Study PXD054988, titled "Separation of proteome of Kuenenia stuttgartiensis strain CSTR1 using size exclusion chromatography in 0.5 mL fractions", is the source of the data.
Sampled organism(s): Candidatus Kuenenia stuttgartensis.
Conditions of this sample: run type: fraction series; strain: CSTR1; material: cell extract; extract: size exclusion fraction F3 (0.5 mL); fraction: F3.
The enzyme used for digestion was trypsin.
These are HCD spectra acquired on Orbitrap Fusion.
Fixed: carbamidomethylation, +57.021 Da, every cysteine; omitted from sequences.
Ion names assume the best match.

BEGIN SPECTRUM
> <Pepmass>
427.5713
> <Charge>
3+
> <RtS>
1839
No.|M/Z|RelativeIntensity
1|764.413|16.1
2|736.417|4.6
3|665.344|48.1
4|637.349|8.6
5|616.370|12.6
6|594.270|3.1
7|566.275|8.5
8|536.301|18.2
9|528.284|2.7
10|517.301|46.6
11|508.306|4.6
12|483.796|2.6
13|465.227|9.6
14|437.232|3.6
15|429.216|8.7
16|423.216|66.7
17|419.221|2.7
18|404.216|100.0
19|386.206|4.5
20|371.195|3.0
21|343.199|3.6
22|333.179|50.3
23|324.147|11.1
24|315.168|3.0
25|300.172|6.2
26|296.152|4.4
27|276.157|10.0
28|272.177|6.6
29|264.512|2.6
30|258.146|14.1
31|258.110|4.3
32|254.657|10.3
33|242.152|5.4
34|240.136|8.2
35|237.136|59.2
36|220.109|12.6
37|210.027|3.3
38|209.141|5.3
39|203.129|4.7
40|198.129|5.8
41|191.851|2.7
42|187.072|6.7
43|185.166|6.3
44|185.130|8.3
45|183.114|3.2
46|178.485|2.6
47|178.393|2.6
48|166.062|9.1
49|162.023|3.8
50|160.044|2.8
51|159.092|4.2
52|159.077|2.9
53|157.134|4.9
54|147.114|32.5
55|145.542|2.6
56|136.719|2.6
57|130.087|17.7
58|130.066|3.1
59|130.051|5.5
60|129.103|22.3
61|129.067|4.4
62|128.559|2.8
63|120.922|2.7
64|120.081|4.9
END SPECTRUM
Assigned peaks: 147.114 [y1 +K], 276.157 [y2 +E], 333.179 [y3 +G], 404.216 [y4 +A], 517.301 [y5 +L], 616.370 [y6 +V], 237.136 [b2 +VH], 423.216 [b3 +W], 536.301 [b4 +L], 665.344 [b5 +E], 764.413 [b6 +V], 129.103 [y1-H2O], 130.087 [y1-NH3], 258.146 [y2-H2O], 315.168 [y3-H2O], 386.206 [y4-H2O], 300.172 [y6-NH3^2], 209.141 [a2], 508.306 [a4], 637.349 [a5], 736.417 [a6], 129.067 [int(AG)], 157.134 [int(LA-CO)], 159.077 [int(GE-CO)], 185.130 [int(LA)], 187.072 [int(GE)], 242.152 [int(LAG)], 258.110 [int(AGE)], 296.152 [int(HW-CO)], 324.147 [int(HW)], 371.195 [int(LAGE)], 429.216 [int(WLE)], 437.232 [int(HWL)], 528.284 [int(WLEV)], 566.275 [int(HWLE)], 159.092 [W immonium]
Match: VHWLEVLAGEK
Posterior probability: 99%
Alternative assignments: none
Modifications: none
Elemental formula: C60H93N15O16
Backbone bonds with an ion: 9 of 10
Neutral mass: 1279.692 Da
Stretches of unproven order: V1-H2